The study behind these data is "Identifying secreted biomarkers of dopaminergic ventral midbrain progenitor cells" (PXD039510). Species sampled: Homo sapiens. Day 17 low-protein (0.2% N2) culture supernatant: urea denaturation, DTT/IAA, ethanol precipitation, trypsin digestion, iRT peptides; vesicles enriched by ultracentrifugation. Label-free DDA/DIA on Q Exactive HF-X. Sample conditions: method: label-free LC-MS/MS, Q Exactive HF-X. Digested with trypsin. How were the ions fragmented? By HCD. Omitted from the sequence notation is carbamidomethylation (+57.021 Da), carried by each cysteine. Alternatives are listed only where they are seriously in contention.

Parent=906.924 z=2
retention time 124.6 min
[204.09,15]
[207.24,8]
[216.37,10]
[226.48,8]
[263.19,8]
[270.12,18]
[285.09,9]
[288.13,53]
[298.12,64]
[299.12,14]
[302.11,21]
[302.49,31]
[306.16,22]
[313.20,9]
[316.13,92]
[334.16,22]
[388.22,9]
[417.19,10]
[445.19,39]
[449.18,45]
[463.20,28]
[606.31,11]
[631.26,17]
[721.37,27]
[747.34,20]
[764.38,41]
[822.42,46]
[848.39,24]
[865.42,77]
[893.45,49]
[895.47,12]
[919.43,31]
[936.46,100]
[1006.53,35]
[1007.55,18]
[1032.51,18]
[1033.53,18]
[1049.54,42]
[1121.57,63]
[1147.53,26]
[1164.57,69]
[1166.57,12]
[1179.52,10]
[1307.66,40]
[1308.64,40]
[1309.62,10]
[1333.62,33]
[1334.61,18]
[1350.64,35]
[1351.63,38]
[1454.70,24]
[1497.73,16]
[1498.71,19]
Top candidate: EWFWDLATGTMK(+43.01)ER [0.90]
Formula: C82H117N21O24S; Calculated monoisotopic mass: 1811.8301 Da; Intensity explained: 63%; Species: Homo sapiens; Observed mass: 1811.833 Da; Stretches of unproven order: E1-W2, G9-T10, M11-R14
Peaks accounted for:
- a(2), 288.13
- b(2)-H2O, 298.12
- WD internal, 302.11
- WF-CO internal, 306.16
- b(2), 316.13
- WF internal, 334.16
- b(3)-H2O, 445.19
- FWD internal, 449.18
- b(3), 463.20
- y(4), 606.31
- b(4)-H2O, 631.26
- y(6)-NH3, 747.34
- y(6), 764.38
- y(7)-NH3, 848.39
- y(7), 865.42
- y(8)-NH3, 919.43
- y(8), 936.46
- y(9)-NH3, 1032.51
- y(9), 1049.54
- y(10)-NH3, 1147.53
- y(10), 1164.57
- y(11)-NH3, 1333.62
- y(11), 1350.64
- y(11) isotope, 1351.63
- y(12), 1497.73